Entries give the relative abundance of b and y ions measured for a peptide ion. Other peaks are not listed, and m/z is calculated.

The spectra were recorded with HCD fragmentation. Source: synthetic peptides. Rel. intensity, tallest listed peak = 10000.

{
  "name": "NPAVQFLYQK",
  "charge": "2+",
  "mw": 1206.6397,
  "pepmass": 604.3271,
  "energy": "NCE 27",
  "peak_mz": [147.1128,212.1030,275.1714,283.1401,382.2085,413.7265,438.2347,463.2607,498.7793,547.3057,551.3188,657.3355,698.3872,770.4196,826.4457,925.5142,933.4828,996.5513,1061.5415,1093.6040],
  "i": [1853,6758,1613,5225,2228,270,4053,345,95,10000,2036,699,5244,792,6836,6855,273,3220,178,266],
  "annotation": ["y1","b2","y2","b3","b4","y6++","y3","y7++","y8++","y9++","y4","b6","y5","b7","y6","y7","b8","y8","b9","y9"]
}

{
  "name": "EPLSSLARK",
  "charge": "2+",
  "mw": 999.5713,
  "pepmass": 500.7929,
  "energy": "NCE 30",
  "peak_mz": [147.1128,227.1026,244.1712,287.6872,303.2139,331.2032,340.1867,374.2510,387.7452,436.2716,487.3351,574.3671,661.3992,774.4832,854.4730,871.5359],
  "i": [493,372,51,293,782,2896,82,2632,2235,2651,3425,6284,10000,4417,878,91],
  "annotation": ["y1","b2","y4++","y5++","y2","y6++","b3","y3","y7++","y8++","y4","y5","y6","y7","b8","y8"]
}

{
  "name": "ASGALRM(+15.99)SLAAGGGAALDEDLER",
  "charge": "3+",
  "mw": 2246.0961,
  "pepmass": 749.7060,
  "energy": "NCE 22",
  "peak_mz": [487.7580,523.2766,551.7873,580.2980,601.7860,608.8088,637.3046,644.3273,661.3151,679.8459,736.3879,776.3421,889.4261,903.4717,960.4633,1031.5004,1088.5219,1088.5367,1145.5433,1202.5648],
  "i": [2089,2047,1494,2181,2260,8447,2505,10000,2338,9336,3271,7266,9365,3455,6309,2512,2207,2207,2285,2534],
  "annotation": ["b10++","b11++","b12++","b13++","y12++","b14++","y13++","b15++","y5","b16++","b17++","y6","y7","b9","y8","y9","y10","y22++","y11","y12"]
}

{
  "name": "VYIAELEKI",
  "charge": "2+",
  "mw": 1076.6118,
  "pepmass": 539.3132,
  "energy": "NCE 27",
  "peak_mz": [132.1019,260.1969,263.1390,316.1867,376.2231,389.2395,408.2473,447.2602,473.7658,489.7790,502.3235,576.3028,631.3661,689.3868,702.4033,815.4873,818.4294,946.5244,978.5506],
  "i": [324,1505,7334,44,1015,747,506,279,48,224,894,282,1531,188,6270,10000,224,66,2542],
  "annotation": ["y1","y2","b2","y5++","b3","y3","y7++","b4","b8++","y8++","y4","b5","y5","b6","y6","y7","b7","b8","y8"]
}

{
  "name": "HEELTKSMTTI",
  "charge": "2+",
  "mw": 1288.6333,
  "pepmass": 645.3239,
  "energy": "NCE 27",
  "peak_mz": [132.1019,233.1496,267.1088,334.1973,396.1514,509.2354,529.2527,579.7766,610.2831,680.3647,738.3781,781.4124,894.4965,956.4506,1023.5391],
  "i": [1462,6748,10000,1285,2247,3213,4565,7051,2578,2301,3103,2443,2235,1238,7642],
  "annotation": ["y1","y2","b2","y3","b3","b4","b9++","b10++","b5","y6","b6","y7","y8","b8","y9"]
}

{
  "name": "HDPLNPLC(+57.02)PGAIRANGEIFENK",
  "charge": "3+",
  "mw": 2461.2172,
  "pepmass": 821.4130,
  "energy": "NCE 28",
  "peak_mz": [147.1128,253.0931,261.1557,337.6665,390.1983,390.2003,537.2667,577.2729,721.3721,758.3994,838.4147,906.9442,943.4831,947.4404,963.4861,1000.5046,1101.5416,1105.5730,1163.0864,1515.7914],
  "i": [908,10000,1104,302,456,456,393,1458,383,848,335,703,3428,378,688,1290,791,6631,682,740],
  "annotation": ["y1","b2","y2","b6++","y3","y6++","y4","b5","b13++","y14++","y15++","b17++","y17++","b8","b18++","y18++","b20++","y20++","y21++","y14"]
}